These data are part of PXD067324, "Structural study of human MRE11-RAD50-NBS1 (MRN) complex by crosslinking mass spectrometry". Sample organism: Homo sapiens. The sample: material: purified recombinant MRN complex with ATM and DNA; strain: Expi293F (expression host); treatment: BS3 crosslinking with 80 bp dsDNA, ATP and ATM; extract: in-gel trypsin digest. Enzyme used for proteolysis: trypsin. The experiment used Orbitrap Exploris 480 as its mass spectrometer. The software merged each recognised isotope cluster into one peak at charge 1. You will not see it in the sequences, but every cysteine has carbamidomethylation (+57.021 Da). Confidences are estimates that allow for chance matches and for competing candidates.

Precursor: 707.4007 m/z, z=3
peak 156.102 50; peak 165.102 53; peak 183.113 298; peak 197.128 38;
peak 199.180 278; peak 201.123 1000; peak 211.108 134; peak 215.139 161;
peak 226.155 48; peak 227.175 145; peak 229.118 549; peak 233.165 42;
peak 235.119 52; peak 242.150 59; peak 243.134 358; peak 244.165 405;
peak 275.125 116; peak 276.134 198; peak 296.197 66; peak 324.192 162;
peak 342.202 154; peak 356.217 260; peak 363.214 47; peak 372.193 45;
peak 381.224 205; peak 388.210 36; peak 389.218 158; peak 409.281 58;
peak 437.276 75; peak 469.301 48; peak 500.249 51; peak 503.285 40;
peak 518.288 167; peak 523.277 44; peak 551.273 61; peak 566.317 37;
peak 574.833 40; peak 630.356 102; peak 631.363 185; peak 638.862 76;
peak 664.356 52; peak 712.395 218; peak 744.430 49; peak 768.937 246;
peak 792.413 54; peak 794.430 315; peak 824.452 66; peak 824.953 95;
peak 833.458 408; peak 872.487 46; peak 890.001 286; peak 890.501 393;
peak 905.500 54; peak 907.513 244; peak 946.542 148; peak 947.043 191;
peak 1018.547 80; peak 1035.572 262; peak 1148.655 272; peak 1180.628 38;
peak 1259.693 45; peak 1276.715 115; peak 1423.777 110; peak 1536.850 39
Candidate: EVIIELFQLQIYIHHPK (confidence 0.99)
Modifications: none
Error: -1.3 ppm
Explained intensity: 88%
Bond coverage: 14 of 16
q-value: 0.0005
From protein: Serine-protein kinase ATM (ATM, Q13315)
Protein positions: 277-293
Organism: Homo sapiens
Precursor neutral mass: 2119.180 Da
Order taken from the database: E1-V2, P16-K17
Annotation: int(II-CO) 199.18; a2 201.12; b2-H2O 211.11; int(IE-CO) 215.14; y2-H2O 226.16; int(II) 227.18; b2 229.12; int(HP) 235.12; int(QL) 242.15; int(IE) 243.13; y2 244.17; int(HH) 275.13; int(FQ) 276.13; b3-H2O 324.19; b3 342.20; int(IIE) 356.22; y3-H2O 363.21; y3 381.22; int(IHH) 388.21; int(LFQ) 389.22; b4-H2O 437.28; int(IIEL) 469.30; int(IELF) 503.29; y4 518.29; int(YIHH) 551.27; b5-H2O 566.32; y9++ 574.83; y5 631.36; y10++ 638.86; y11++ 712.40; y12++ 768.94; y6 794.43; y13-H2O++ 824.45; y13-H2O++ isotope 824.95; y13++ 833.46; y14++ 890.00; y14++ isotope 890.50; y7 907.51; y15++ 946.54; y15++ isotope 947.04; y8-NH3 1018.55; y8 1035.57; y9 1148.66; y10-NH3 1259.69; y10 1276.72; y11 1423.78